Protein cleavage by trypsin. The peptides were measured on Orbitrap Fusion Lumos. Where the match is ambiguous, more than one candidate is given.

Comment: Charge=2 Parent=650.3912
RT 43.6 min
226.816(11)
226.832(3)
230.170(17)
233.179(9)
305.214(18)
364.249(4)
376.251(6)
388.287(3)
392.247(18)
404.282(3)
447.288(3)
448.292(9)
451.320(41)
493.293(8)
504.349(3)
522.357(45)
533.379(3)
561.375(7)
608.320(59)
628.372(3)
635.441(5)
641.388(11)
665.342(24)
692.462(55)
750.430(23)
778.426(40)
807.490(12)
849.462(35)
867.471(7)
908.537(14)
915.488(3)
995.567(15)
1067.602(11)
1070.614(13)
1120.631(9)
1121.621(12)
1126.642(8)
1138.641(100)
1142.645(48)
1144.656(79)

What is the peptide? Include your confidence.
(tmtpro)-STDGIAK(tmtpro), 99%

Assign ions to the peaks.
ion	m/z
y1	451.320
y2	522.357
y3	635.441
y4	692.462
y5	807.490
y6	908.537
b1	392.247
b2	493.293
b3	608.320
b4	665.342
b5	778.426
b6	849.462
y2-18	504.349
a1	364.249
a5	750.430
parent-18^2	641.388
cleaved tag	305.214